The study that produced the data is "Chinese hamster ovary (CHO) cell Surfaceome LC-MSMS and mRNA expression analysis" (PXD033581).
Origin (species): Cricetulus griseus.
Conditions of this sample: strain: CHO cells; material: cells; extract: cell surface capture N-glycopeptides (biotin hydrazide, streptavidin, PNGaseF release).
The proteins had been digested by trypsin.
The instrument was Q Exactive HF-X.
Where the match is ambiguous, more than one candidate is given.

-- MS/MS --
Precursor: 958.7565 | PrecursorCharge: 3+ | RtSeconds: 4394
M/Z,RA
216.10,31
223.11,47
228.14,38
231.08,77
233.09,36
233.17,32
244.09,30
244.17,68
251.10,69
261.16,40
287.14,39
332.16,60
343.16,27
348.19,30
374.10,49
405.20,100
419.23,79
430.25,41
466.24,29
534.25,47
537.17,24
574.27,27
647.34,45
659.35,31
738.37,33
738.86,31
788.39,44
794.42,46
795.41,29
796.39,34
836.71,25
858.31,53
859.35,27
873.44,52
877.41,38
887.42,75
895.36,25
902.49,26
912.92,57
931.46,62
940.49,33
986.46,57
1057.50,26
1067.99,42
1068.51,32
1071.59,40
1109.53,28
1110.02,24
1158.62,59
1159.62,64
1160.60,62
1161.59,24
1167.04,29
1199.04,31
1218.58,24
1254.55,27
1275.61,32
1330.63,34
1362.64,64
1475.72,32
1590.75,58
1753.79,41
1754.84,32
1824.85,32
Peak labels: 419.23 (y4); 251.10 (b2); 1362.64 (y12); 931.46 (y8); 332.16 (b3-H2O); 1590.75 (y14); 912.92 (y16++); 986.46 (y17++); 534.25 (y5); 223.11 (a2); 794.42 (y7); 647.34 (y6); 1067.99 (y18++); 1753.79 (y15); 261.16 (y2); 228.14 (int(VQ)); 877.41 (y15++); 233.09 (b2-H2O); 738.37 (y13++); 1275.61 (y11); 1824.85 (y16); 1475.72 (y13); 1199.04 (y20++); 216.10 (int(QD-CO)); 244.09 (int(QD)); 348.19 (y3); 466.24 (y8++); 1254.55 (y21-NH3++); 343.16 (int(VQD))
Proposed peptides:
- YSVQDM(+15.99)YFAYN(+0.98)LSDTQHFLN(+0.98)ASNK | 99%
Molecular formula: C128H180N30O44S; Monoisotopic mass: 2873.2490 Da; Bond coverage: 17 of 23; Measured neutral mass: 2873.248 Da; Residues whose order the peaks leave open: Y1-S2, V3-Q4, D5-M6, D14-Q16, N23-K24